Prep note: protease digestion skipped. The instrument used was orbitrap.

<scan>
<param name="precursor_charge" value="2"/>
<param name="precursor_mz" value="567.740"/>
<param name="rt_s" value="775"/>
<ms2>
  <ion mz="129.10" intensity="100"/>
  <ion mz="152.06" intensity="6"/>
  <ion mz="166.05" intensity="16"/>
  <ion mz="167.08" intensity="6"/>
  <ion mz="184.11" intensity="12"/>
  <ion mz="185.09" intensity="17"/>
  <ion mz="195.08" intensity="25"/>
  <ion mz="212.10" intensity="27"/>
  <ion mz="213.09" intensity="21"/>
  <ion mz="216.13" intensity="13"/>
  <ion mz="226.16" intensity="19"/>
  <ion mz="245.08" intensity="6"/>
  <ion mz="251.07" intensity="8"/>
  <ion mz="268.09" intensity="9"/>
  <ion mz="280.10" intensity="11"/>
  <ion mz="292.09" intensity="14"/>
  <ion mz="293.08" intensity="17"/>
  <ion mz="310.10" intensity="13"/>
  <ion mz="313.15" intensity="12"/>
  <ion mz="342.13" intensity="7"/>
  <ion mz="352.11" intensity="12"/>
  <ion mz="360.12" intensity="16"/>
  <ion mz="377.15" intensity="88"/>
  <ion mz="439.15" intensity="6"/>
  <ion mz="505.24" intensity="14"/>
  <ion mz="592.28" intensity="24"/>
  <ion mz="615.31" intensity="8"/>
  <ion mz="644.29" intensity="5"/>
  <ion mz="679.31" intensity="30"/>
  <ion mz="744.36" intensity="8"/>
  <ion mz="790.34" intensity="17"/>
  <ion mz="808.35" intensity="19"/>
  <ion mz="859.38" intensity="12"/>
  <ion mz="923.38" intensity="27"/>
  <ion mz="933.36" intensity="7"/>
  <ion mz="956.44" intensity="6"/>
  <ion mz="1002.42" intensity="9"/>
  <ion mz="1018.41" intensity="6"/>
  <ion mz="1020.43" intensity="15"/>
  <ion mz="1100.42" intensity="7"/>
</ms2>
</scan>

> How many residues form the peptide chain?
10 amino acid residues.

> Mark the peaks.
166.05 is y1; 280.10 is y2; 377.15 is y3; 505.24 is y4; 592.28 is y5; 679.31 is y6; 808.35 is y7; 923.38 is y8; 1020.43 is y9; 212.10 is b2; 313.15 is y3-CH4SO; 360.12 is y3-NH3; 615.31 is y6-CH4SO; 744.36 is y7-CH4SO; 790.34 is y7-H2O; 859.38 is y8-CH4SO; 956.44 is y9-CH4SO; 1002.42 is y9-H2O; 195.08 is b2-NH3; 310.10 is b3-NH3; 439.15 is b4-NH3; 184.11 is a2; 185.09 is int. PD-CO; 213.09 is int. PD; 216.13 is int. SK; 226.16 is int. KP; 245.08 is int. DE; 342.13 is int. PDE; 644.29 is int. PDESSK

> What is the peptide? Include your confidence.
NPDESSKPNM(ox)
Probability correct: 0.99

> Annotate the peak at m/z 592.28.
m/z: 592.28 | Ion: y5 | Description: the last 5 residues (SKPNM), charge 1+

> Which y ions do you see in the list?
y1, y2, y3, y4, y5, y6, y7, y8 and y9.

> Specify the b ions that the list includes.
b2.